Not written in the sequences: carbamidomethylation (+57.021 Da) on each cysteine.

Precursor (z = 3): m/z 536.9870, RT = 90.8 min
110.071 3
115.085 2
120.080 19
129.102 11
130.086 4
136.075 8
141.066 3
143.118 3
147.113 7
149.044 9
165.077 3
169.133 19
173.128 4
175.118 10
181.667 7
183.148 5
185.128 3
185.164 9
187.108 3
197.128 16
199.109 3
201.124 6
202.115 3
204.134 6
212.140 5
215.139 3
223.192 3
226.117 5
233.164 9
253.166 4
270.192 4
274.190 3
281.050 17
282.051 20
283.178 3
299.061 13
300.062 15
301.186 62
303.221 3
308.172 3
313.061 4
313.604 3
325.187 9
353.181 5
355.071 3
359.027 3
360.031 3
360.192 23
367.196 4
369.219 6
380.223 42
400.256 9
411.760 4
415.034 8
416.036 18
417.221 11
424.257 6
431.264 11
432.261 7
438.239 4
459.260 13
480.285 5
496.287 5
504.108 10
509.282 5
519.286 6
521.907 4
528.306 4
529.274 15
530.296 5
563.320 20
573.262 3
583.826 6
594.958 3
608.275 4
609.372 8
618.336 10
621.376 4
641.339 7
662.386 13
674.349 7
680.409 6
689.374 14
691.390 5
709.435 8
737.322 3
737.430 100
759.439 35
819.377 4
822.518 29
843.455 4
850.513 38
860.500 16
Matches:
1. LRPELAGLPVYVPGK (very high, 99%)
Modified residues: none
Formula: C76H125N19O19
Mass error: -0.5 ppm
Share of listed intensity explained: 55%
Bonds covered: 12 of 14
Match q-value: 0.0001
Organism: Mycobacterium tuberculosis
Precursor neutral mass: 1607.939 Da
Fragment ions:
- y1, 147.113
- y2, 204.134
- y3, 301.186
- y4, 400.256
- y5, 563.320
- y6, 662.386
- y7, 759.439
- y7++, 380.223
- b2, 270.192
- b4, 496.287
- b5, 609.372
- b6, 680.409
- b7, 737.430
- b7++, 369.219
- b8, 850.513
- y1-H2O, 129.102
- y1-NH3, 130.086
- y2-NH3, 187.108
- y3-H2O, 283.178
- b2-NH3, 253.166
- b3-H2O++, 175.118
- a7, 709.435
- a8, 822.518
- PV-CO internal, 169.133
- LA internal, 185.128
- PV internal, 197.128
- PVY internal, 360.192
- PVYV internal, 459.260
- imm Y, 136.075

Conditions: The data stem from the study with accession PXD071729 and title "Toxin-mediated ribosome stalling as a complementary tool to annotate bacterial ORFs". Origin (species): Mycobacterium tuberculosis H37Rv. enzyme=trypsin. Acquisition was done on Orbitrap Eclipse.